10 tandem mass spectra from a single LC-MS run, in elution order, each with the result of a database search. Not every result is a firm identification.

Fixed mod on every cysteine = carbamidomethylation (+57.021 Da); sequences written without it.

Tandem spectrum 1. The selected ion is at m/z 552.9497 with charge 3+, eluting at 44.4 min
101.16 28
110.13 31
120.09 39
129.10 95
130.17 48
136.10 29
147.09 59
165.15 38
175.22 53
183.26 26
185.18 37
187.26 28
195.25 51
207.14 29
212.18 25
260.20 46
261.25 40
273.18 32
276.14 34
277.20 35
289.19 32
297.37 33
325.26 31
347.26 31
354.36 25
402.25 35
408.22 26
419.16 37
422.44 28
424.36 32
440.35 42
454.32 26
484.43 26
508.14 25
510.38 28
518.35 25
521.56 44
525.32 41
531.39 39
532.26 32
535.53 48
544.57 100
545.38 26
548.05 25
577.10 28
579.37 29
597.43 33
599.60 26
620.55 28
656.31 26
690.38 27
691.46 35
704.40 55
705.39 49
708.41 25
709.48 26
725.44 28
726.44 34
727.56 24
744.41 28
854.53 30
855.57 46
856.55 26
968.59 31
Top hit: M(ox)QAASGQLQ(deam)QSHLLK
ID confidence: 50%
Runners-up: M(ox)QAASGQLQQ(deam)SHLLK, 50%
The fragments leave the site open.
Interpreted peaks for the first candidate:
147.09	y1
260.20	y2
187.26	y3^2
510.38	y4
597.43	y5
725.44	y6
854.53	y7
484.43	y8^2
577.10	y10^2
620.55	y11^2
656.31	y12^2
691.46	y13^2
276.14	b2
347.26	b3
690.38	b7
402.25	b8^2
129.10	y1-18
579.37	y5-18
708.41	y6-17
120.09	a1
110.13	imm H

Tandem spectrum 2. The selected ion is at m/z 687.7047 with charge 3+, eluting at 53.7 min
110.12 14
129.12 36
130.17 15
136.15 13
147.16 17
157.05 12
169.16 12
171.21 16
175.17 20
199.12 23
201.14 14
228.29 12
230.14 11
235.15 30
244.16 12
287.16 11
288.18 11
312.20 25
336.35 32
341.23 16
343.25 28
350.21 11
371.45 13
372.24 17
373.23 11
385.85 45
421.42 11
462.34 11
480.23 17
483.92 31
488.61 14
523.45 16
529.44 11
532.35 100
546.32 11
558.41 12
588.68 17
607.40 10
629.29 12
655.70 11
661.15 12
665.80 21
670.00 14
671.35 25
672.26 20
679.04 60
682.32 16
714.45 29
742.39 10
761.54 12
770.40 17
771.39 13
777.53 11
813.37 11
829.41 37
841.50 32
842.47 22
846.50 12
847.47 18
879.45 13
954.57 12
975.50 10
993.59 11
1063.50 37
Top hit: (ac)-RNMINVALNNGTLQHPVK
ID confidence: 75%
Interpreted peaks:
147.16	y1
343.25	y3
480.23	y4
879.45	y8
993.59	y9
199.12	b1
157.05	b2^2
671.35	b5
336.35	b5^2
770.40	b6
385.85	b6^2
841.50	b7
421.42	b7^2
954.57	b8
129.12	y1-18
462.34	y4-18
171.21	a1
742.39	a6
110.12	imm H
842.47	b7 M+1

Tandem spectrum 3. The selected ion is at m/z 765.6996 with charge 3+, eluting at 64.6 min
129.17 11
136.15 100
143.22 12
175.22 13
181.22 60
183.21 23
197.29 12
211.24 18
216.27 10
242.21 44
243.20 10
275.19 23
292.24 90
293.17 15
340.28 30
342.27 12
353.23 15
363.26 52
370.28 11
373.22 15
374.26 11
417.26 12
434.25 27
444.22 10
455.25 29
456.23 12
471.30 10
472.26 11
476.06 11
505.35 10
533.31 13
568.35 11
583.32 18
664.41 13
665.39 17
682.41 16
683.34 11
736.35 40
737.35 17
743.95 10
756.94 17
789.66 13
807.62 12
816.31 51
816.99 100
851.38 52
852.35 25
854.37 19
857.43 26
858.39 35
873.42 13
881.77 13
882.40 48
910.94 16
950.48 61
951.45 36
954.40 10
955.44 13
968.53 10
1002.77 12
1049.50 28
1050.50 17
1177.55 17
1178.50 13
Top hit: YQAAVMPLEDGAVVDAN(-nh3)GHAQR
ID confidence: 70%
Interpreted peaks:
175.22	y1
374.26	y3
568.35	y5
665.39	y6
736.35	y7
851.38	y8
950.48	y9
1049.50	y10
1177.55	y12
882.40	y17^2
1002.77	y20^2
292.24	b2
363.26	b3
434.25	b4
533.31	b5
417.26	b4-17
857.43	b8-17
505.35	a5
664.41	b6 or b13-18^2
816.31	y16^2 or b16^2
136.15	imm Y
737.35	y7 M+1
852.35	y8 M+1
951.45	y9 M+1
1050.50	y10 M+1
1178.50	y12 M+1

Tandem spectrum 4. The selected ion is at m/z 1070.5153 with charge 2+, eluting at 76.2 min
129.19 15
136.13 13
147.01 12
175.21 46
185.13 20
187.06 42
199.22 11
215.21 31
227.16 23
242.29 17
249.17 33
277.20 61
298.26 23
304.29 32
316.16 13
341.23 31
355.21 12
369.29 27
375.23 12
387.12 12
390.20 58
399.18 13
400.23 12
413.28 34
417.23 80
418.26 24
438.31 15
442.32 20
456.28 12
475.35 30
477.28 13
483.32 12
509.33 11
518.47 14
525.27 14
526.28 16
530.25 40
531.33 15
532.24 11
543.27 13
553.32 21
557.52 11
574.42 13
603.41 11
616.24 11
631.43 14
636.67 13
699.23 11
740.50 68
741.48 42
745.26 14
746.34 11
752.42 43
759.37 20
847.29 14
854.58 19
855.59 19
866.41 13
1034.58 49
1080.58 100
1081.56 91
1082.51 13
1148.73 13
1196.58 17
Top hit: DVTT(-h2o)GDTLCDPENPIILER
ID confidence: 65%
Runners-up: DVTTGD(-h2o)TLCDPENPIILER, 10%; DVT(-h2o)TGDTLCDPENPIILER, 5%
The fragments leave the site open.
Interpreted peaks for the first candidate:
175.21	y1
304.29	y2
417.23	y3
530.25	y4
740.50	y6
854.58	y7
1080.58	y9
215.21	b2
316.16	b3
399.18	b4
456.28	b5
298.26	b3-18
438.31	b5-18
553.32	b6-18
187.06	a2
543.27	a6
418.26	y3 M+1
531.33	y4 M+1
741.48	y6 M+1

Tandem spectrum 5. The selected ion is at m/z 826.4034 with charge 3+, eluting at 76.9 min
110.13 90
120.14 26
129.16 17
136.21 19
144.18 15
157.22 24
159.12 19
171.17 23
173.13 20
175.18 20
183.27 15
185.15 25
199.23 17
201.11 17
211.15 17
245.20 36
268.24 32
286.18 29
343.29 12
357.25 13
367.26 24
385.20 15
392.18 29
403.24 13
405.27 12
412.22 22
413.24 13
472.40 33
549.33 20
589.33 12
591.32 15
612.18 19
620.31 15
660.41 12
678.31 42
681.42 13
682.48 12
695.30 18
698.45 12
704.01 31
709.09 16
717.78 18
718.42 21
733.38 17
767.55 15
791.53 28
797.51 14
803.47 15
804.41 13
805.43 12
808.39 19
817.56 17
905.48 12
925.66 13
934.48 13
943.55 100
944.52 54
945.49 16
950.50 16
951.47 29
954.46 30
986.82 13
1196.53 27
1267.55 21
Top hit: DEFIYHEMMTHVPLLAHGHAK via the M+1 peak
ID confidence: 99%
Monoisotopic mass: 2475.1828 Da
Interpreted peaks:
412.22	y4
549.33	y5
620.31	y6
733.38	y7
367.26	y7^2
943.55	y9
472.40	y9^2
986.82	y17^2
245.20	b2
392.18	b3
403.24	b6^2
934.48	b7
1196.53	b9
717.78	b11^2
767.55	b12^2
129.16	y1-18
201.11	y2-17
110.13	imm H
120.14	imm F
136.21	imm Y
944.52	y9 M+1

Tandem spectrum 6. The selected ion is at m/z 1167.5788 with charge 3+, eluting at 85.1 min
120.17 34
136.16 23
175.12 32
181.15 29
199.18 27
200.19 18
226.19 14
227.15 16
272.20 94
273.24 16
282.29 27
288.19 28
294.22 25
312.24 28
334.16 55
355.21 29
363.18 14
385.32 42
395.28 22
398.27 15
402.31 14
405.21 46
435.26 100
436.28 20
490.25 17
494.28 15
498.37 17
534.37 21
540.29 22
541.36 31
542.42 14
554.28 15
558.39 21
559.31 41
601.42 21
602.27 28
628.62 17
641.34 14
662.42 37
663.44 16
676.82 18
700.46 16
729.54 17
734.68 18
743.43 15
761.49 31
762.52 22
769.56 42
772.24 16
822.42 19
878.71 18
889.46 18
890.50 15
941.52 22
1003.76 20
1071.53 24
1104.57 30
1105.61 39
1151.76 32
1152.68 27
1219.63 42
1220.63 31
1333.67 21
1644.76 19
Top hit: ADFAITVEHSPSNVTDATPTLLDTN(deam)QVQVYPR
ID confidence: 30%
Runners-up: ADFAITVEHSPSN(deam)VTDATPTLLDTNQVQVYPR, 15%; ADFAITVEHSPSNVTDATPTLLDTNQ(deam)VQVYPR, 15%; ADFAITVEHSPSNVTDATPTLLDTNQVQVYPR via the M+1 peak, 15%
Interpreted peaks for the first candidate:
175.12	y1
272.20	y2
435.26	y3
534.37	y4
662.42	y5
761.49	y6
889.46	y7
1105.61	y9
1220.63	y10
1333.67	y11
1644.76	y14
334.16	b3
405.21	b4
1071.53	b10
628.62	b12^2
878.71	b17^2
743.43	y6-18
601.42	b6-18
700.46	b7-18
490.25	a5
120.17	imm F
136.16	imm Y
436.28	y3 M+1
663.44	y5 M+1

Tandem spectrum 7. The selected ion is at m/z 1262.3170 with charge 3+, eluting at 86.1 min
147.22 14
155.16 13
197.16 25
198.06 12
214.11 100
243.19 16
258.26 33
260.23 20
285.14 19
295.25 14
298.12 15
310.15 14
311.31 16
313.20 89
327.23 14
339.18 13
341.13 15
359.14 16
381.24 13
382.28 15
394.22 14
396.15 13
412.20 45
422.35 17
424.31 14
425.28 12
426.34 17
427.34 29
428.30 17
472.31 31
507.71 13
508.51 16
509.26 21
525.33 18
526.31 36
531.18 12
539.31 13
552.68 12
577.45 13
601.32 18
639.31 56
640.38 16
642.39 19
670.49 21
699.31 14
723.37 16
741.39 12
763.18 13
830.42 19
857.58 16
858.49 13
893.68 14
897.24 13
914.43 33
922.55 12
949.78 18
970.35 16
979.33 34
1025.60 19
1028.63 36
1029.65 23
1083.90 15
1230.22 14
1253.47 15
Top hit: (carb)-GNVVNLSLGFSHPVDHQLPAGITAECPTQTEIVLK
ID confidence: 30%
Interpreted peaks:
147.22	y1
260.23	y2
359.14	y3
472.31	y4
601.32	y5
830.42	y7
1028.63	y9
979.33	b18^2
396.15	b4-17
509.26	b5-18
699.31	a7
1029.65	y9 M+1

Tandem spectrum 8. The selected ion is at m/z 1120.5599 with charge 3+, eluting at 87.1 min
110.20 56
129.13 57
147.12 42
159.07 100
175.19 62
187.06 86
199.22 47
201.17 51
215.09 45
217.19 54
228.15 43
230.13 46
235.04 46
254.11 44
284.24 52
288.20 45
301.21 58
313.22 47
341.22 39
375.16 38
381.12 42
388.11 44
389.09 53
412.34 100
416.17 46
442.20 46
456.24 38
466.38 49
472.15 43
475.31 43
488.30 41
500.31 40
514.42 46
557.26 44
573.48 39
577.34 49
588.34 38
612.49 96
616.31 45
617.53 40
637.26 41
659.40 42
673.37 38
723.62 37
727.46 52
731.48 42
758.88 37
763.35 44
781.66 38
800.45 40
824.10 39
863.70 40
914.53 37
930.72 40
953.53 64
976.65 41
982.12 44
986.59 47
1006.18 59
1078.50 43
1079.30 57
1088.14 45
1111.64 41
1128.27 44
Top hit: DANDTGSTDVQVALLTAQINHLQGHFAEHKK via the M+1 peak
ID confidence: 25%
Runners-up: DANDTGSTDVQ(deam)VALLTAQINHLQGHFAEHKK, 20%; DANDTGSTDVQVALLTAQIN(deam)HLQGHFAEHKK, 15%; DANDTGSTDVQVALLTAQ(deam)INHLQGHFAEHKK, 10%
Interpreted peaks for the first candidate:
147.12	y1
412.34	y3
612.49	y5
953.53	y8
986.59	y17^2
1078.50	y19^2
1128.27	y20^2
187.06	b2
301.21	b3
416.17	b4
129.13	y1-18
159.07	a2
110.20	imm H

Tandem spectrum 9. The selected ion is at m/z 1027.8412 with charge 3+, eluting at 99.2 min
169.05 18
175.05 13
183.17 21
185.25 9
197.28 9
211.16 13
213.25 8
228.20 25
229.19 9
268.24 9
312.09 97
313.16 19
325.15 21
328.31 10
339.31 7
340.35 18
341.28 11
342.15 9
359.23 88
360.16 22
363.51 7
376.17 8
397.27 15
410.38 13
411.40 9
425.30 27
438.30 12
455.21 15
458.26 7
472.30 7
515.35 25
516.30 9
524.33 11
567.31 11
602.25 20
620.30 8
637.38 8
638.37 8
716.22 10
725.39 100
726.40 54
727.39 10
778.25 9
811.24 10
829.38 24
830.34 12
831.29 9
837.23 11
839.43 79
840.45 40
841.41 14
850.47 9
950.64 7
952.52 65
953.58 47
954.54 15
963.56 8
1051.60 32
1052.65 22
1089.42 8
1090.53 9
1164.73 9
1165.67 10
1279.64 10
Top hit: INPIEDM(ox)PYDEN(deam)GTPVDIVLNPLGVPSR
ID confidence: 90%
Runners-up: INPIEDM(ox)PYDENGTPVDIVLN(deam)PLGVPSR, 5%
The fragments leave the site open.
Monoisotopic mass: 3080.5012 Da
Interpreted peaks for the first candidate:
175.05	y1
359.23	y3
458.26	y4
515.35	y5
725.39	y7
363.51	y7^2
839.43	y8
952.52	y9
1051.60	y10
1164.73	y11
1279.64	y12
228.20	b2
325.15	b3
438.30	b4
567.31	b5
829.38	b7
1089.42	b9
950.64	b17-18^2
360.16	y3 M+1
516.30	y5 M+1
726.40	y7 M+1
830.34	b7 M+1
840.45	y8 M+1
953.58	y9 M+1
1052.65	y10 M+1

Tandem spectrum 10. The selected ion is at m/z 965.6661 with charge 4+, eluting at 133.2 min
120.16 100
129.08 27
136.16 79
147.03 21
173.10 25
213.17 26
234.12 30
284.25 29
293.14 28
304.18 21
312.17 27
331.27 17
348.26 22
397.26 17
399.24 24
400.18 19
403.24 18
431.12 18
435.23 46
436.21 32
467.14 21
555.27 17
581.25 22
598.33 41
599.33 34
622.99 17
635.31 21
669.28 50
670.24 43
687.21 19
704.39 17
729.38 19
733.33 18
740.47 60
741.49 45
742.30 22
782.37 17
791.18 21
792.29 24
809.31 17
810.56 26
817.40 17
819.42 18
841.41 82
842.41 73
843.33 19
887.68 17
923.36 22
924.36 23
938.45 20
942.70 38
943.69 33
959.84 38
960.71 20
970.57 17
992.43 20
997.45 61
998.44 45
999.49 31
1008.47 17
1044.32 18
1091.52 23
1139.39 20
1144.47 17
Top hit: NQDNHSINSQN(deam)GDGVGYTMAYEFDGFGVTAAYSNSK
ID confidence: 40%
Runners-up: NQDNHSINSQ(deam)NGDGVGYTMAYEFDGFGVTAAYSNSK, 10%; N(deam)QDNHSINSQNGDGVGYTMAYEFDGFGVTAAYSNSK, 10%; NQDNHSIN(deam)SQNGDGVGYTMAYEFDGFGVTAAYSNSK, 10%
The fragments leave the site open.
Interpreted peaks for the first candidate:
147.03	y1
234.12	y2
348.26	y3
435.23	y4
598.33	y5
669.28	y6
740.47	y7
841.41	y8
997.45	y10
1144.47	y11
809.31	b7
923.36	b8
129.08	y1-18
970.57	y18-18^2
792.29	b7-17
992.43	b9-18
1008.47	b19-18^2
581.25	y5-17 or a5
120.16	imm F
136.16	imm Y
998.44	y10 M+1

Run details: Sample: Salmonella phage SPN3US. Recorded for this sample: material: cells; medium: M9CA medium with glucose. Proteins were cut into peptides with trypsin. The peptides were measured on Orbitrap Fusion Lumos. Fragment tolerance: 0.5 m/z.